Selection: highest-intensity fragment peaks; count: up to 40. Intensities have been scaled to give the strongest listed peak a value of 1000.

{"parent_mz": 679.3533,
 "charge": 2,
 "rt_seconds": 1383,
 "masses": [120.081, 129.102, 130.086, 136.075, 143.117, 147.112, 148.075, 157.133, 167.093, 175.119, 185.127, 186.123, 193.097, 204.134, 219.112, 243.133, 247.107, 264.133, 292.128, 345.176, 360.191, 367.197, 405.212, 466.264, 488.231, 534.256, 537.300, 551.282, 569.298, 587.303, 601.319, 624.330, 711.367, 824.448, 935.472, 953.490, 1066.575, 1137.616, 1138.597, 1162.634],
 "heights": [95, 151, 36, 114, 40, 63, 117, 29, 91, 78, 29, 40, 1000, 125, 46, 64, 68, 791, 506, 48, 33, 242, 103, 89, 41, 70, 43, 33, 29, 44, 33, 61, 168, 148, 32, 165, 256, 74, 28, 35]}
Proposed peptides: {"(cam)-YALELSSAVYGK": 0.85}
Modifications: carbamidomethylation on the N-terminus
Calculated mass: 1356.6925 Da
Precursor mass error: -0.4 ppm
Matched intensity: 85%
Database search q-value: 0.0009
Neutral mass: 1356.692 Da
Order taken from the database: none
Marked peaks: y1-H2O = 129.102, y1-NH3 = 130.086, imm. Y = 136.075, y1 = 147.112, internal AL-CO = 157.133, internal AL = 185.127, y2-H2O = 186.123, a1 = 193.097, y2 = 204.134, internal LE = 243.133, a2 = 264.133, b2 = 292.128, internal SSAV = 345.176, y3 = 367.197, b3 = 405.212, y4 = 466.264, b4 = 534.256, y5 = 537.300, y6 = 624.330, y7 = 711.367, y8 = 824.448, y9-H2O = 935.472, y9 = 953.490, y10 = 1066.575, y11 = 1137.616

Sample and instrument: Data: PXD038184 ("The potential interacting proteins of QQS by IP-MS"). The sample derives from Arabidopsis thaliana. Sample conditions: material: anthers; time: flower stage 12-15; extract: immunoprecipitate. The proteins underwent trypsin digestion. For these measurements the instrument was LTQ and fragmentation was done by HCD.